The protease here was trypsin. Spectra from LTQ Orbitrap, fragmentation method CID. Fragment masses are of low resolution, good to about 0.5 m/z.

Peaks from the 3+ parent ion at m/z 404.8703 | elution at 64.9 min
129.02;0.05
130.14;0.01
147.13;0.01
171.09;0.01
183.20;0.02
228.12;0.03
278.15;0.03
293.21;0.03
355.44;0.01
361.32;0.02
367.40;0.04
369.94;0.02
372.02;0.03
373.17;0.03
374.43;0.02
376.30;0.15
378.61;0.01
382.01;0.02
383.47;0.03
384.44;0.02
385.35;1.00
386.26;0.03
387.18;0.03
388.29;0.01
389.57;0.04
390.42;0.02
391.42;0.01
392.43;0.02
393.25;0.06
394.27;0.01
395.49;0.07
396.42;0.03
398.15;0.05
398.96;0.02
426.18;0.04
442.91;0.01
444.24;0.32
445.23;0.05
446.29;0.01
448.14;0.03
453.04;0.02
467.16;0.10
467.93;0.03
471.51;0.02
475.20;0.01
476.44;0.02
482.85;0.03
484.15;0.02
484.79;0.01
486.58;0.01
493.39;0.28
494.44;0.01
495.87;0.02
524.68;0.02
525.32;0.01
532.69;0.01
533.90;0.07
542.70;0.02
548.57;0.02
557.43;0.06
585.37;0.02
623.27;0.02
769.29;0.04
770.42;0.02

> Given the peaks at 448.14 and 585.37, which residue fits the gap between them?
The spacing of 137.23 matches histidine (H), whose residue mass is 137.06.

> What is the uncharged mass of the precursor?
M = (m/z − 1.00728) × 3 = 1211.589 Da.

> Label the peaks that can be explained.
{"y3 +WDK": 448.14, "y4 +H": 585.37, "y6 +PS": 769.29, "y6++": 385.35, "y8++ +TD": 493.39, "y9++ +K": 557.43, "b2 +VK": 228.12, "b4 +TD": 444.24, "b9++": 533.90, "y1-H2O": 129.02, "y6-H2O++": 376.30, "b4-H2O": 426.18, "b8-H2O++": 467.16, "b4 13C": 445.23, "y6 13C": 770.42}

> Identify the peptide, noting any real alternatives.
VKTDPSHWDK
Reliability: 99%
Runners-up: none in contention

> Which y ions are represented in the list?
y3, y4, y6, y8 and y9.

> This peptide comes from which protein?
Sucrose synthase (Sus1, Q9T0M9, Pisum sativum), residues 729 to 738 (shared; other genes: 1).